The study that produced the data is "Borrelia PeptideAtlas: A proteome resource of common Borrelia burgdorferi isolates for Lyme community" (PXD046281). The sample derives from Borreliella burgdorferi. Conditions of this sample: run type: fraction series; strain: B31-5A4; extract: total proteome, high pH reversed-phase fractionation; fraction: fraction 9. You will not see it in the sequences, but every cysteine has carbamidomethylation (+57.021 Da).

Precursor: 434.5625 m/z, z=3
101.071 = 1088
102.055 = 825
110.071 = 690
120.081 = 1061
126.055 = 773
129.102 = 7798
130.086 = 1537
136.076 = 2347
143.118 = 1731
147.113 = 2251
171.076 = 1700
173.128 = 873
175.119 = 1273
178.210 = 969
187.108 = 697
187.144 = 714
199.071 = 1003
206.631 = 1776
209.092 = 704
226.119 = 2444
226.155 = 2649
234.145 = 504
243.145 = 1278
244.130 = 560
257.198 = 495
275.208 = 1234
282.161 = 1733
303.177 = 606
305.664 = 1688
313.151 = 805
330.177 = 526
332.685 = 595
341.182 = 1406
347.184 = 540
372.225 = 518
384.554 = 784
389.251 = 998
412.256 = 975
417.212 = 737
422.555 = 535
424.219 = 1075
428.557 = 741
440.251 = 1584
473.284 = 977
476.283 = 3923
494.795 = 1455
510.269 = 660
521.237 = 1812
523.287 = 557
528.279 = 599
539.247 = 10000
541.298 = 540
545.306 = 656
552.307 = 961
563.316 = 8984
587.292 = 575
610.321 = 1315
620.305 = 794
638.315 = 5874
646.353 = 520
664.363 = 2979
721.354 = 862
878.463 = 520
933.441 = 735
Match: [Glu->pyro-Glu]-ESPKDVTSSNKK (99%)
Mods: cyclisation to pyroglutamate on the N-terminus
Molecular formula: C54H92N16O21
Theoretical neutral mass: 1300.6623 Da
Share of listed intensity explained: 71%
Neutral mass: 1300.666 Da
Annotated peaks: 147.11: y1, 275.21: y2, 389.25: y3, 476.28: y4, 563.32: y5, 282.16: y5++, 664.36: y6, 332.69: y6++, 878.46: y8, 552.31: y10++, 199.07: b2, 424.22: b4, 539.25: b5, 638.32: b6, 129.10: y1-H2O, 130.09: y1-NH3, 257.20: y2-H2O, 372.23: y3-NH3, 545.31: y5-H2O, 646.35: y6-H2O, 521.24: b5-H2O, 620.31: b6-H2O, 721.35: b7-H2O, 171.08: a2, 610.32: a6, 428.56: prec-H2O+++, 226.16: int(PK), 243.15: int(NK), 244.13: int(KD), 330.18: int(SNK), 341.18: int(PKD), 417.21: int(SSNK), 440.25: int(PKDV), 541.30: int(PKDVT), 102.06: Imm-E